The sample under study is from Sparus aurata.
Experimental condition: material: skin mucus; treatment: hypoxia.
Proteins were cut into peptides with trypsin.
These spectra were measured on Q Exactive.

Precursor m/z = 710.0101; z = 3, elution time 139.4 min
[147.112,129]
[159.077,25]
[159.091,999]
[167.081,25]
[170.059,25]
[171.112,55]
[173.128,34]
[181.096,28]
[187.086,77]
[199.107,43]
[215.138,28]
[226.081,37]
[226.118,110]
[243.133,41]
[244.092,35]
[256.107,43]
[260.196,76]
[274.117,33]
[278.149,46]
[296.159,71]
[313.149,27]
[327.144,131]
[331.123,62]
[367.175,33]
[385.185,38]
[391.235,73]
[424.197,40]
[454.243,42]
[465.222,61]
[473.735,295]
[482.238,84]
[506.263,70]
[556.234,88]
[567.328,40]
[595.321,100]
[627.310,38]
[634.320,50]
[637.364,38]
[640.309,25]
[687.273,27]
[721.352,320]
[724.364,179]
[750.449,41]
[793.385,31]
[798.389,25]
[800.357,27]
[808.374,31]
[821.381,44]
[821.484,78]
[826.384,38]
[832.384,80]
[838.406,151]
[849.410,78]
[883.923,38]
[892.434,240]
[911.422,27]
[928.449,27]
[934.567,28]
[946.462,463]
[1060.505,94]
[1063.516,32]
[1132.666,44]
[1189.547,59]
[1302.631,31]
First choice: ASWPPTWLENPR(+0.98)GEDIMK
Confidence in the match: probable
Mods: citrullination on R12
Formula: C96H142N24O29S
Precursor error: -0.5 ppm
Intensity explained: 74%
Backbone bonds with an ion: 12 of 17
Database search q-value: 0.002
Taxon: Sparus aurata
Neutral mass: 2127.008 Da
Residues whose order the peaks leave open: A1-S2, P4-T6, R12-E14
Peak labels: 147.112 [y1], 278.149 [y2], 391.235 [y3], 506.263 [y4], 849.410 [y7], 946.462 [y8], 473.735 [y8++], 1060.505 [y9], 1189.547 [y10], 1302.631 [y11], 892.434 [y15++], 159.077 [b2], 640.309 [b6], 826.384 [b7], 832.384 [y7-NH3], 928.449 [y8-H2O], 465.222 [y8-NH3++], 883.923 [y15-NH3++], 327.144 [b3-H2O], 424.197 [b4-H2O], 808.374 [b7-H2O], 798.389 [a7], 171.112 [int(PT-CO)], 181.096 [int(PT-H2O)], 199.107 [int(PT)], 215.138 [int(LE-CO)], 226.081 [int(EN-H2O)], 243.133 [int(LE)], 244.092 [int(EN)], 256.107 [int(SW-H2O)], 274.117 [int(SW)], 296.159 [int(PPT)], 367.175 [int(PTW-H2O)], 385.185 [int(PTW)], 482.238 [int(WPPT)], 556.234 [int(PR(+0.98)GED)], 595.321 [int(PPTWL)], 627.310 [int(PTWLE)], 724.364 [int(PPTWLE)], 159.091 [imm(W)]